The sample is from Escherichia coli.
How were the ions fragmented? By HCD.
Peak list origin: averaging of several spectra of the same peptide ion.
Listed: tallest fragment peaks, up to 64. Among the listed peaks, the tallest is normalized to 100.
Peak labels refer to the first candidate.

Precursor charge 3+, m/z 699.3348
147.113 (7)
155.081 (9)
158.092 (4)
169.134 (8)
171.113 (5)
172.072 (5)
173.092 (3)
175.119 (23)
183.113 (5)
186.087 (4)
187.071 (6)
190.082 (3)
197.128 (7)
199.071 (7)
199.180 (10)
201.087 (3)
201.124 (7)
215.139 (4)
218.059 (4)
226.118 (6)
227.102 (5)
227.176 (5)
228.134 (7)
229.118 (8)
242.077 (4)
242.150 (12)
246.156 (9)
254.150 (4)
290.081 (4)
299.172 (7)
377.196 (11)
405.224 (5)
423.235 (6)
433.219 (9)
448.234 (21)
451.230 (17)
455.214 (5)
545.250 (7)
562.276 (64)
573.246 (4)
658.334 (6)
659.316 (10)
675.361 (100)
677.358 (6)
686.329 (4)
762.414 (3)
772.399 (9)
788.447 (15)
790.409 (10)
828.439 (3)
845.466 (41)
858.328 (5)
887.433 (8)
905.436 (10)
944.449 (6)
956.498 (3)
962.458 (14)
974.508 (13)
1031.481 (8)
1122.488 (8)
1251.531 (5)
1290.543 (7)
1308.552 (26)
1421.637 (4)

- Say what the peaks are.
  675.361 y6
562.276 y5
845.466 y8
1308.552 b12
175.119 y1
448.234 y4
451.230 b4
788.447 y7
962.458 b9
974.508 y9
377.196 y3
199.180 internal-IL-CO
905.436 b8
659.316 b6-H2O
790.409 b7
246.156 y2
772.399 b7-H2O
433.219 b4-H2O
1122.488 b10
229.118 internal-ID
887.433 b8-H2O
545.250 y5-NH3
201.124 internal-ID-CO
228.134 internal-LN
1290.543 b12-H2O
299.172 internal-LNA
944.449 b9-H2O
423.235 y8²⁺
187.071 internal-EG
658.334 y6-NH3
226.118 b4²⁺
227.102 internal-PE
227.176 internal-IL
455.214 internal-PEID
171.113 internal-GI
1251.531 b11
158.092 y1-NH3
218.059 internal-GC(cam)
1421.637 b13
186.087 internal-NA
290.081 internal-C(cam)E
828.439 y8-NH3
201.087 b2
173.092 a2
956.498 y9-H2O
762.414 a7

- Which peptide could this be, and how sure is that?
  1. EALHPEIDGC(cam)EGILNAMAR, firm